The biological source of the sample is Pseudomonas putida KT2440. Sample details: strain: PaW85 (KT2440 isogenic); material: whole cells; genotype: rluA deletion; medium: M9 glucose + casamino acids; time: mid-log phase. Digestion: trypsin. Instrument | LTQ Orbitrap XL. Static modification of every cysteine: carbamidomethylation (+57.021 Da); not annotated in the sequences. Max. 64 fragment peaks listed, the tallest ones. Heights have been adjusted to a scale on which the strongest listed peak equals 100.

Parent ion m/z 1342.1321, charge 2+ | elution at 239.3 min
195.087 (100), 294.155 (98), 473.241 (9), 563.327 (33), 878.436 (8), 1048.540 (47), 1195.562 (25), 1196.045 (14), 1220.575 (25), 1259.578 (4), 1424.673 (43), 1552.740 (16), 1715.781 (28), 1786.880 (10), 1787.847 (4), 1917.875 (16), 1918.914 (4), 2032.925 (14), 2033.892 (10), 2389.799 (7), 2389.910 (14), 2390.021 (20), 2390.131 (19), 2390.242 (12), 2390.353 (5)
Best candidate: GHVPFLDMAYQGFGDGIAEDAFAVR
Probability: 90%
PTMs: none; Elemental formula: C122H175N31O36S; Calculated mass: 2682.2537 Da; Precursor error: -1.5 ppm; Bonds covered: 11 of 24; From protein: Aminotransferase (tyrB, Q88LG1); Species: Pseudomonas putida; Precursor neutral mass: 2682.250 Da; Residues whose order the peaks leave open: G1-H2, P4-L6, M8-A9, G12-F13, G14-D15, G16-I17, A18-D20, A21-R25
What each peak is: b2+ at 195.087; b3+ at 294.155; y10+ at 1048.540; y14+ at 1424.673; y5+ at 563.327; y16+ at 1715.781; y12+ at 1220.575; y22++ at 1195.562; y22+ at 2390.131; y15+ at 1552.740; y18+ at 1917.875; y19+ at 2032.925; internal PFLD at 473.241; y8+ at 878.436; b11+ at 1259.578; b17-H2O+ at 1787.847